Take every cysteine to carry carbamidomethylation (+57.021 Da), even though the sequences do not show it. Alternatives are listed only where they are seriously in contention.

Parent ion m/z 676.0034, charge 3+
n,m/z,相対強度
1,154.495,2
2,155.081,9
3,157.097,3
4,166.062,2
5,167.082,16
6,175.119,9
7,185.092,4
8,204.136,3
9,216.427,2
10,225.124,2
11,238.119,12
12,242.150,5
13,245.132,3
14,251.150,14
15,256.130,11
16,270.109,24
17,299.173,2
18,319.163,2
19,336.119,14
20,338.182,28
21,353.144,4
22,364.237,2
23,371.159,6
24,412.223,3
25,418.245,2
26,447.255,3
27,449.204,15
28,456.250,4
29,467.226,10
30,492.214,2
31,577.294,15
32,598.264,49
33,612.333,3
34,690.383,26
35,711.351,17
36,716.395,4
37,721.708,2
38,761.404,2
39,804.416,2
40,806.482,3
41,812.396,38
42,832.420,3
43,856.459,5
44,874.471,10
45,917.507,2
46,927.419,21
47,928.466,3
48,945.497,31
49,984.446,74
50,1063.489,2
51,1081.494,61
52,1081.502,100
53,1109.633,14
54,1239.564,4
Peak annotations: 1081.502 [y(9)], 984.446 [y(8)], 598.264 [y(4)], 812.396 [y(6)], 945.497 [b(9)], 338.182 [y(2)], 690.383 [b(6)], 270.109 [int PGD], 927.419 [y(7)], 711.351 [y(5)], 167.082 [int PS-H2O], 577.294 [b(5)], 449.204 [int DGYL], 336.119 [int DGY], 238.119 [int PSA-H2O], 256.130 [int PSA], 467.226 [y(3)], 874.471 [b(8)], 175.119 [y(1)], 155.081 [int PG], 371.159 [int PGDT], 856.459 [b(8)-H2O], 185.092 [int PS], 1239.564 [y(11)], 245.132 [int LM], 928.466 [b(9)-NH3], 157.097 [int PS-CO], 917.507 [a(9)], 1063.489 [y(9)-H2O]
Shortlist:
1. LKDGYLPSAPGDTLMEYR | confident
Modifications: none
Chemical formula: C90H140N22O29S
Precursor mass error: +0.3 ppm
Backbone bonds with an ion: 13 of 17
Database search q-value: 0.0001
Source protein: Glutamate--ammonia ligase (glnA2, A0A060HLL2)
Location: 188-205
Residues the ladder does not order: L1-Y5

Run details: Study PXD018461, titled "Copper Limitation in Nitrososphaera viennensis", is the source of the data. Derived from Nitrososphaera viennensis EN76. Experimental condition: strain: EN76; material: cells; treatment: copper limitation (TETA chelator); time: 13 days; extract: TRIzol protein extract. Enzyme: trypsin. Note that the instrument was Q Exactive Plus. Processing: isotope clusters collapsed and converted to charge 1; other peaks left as measured.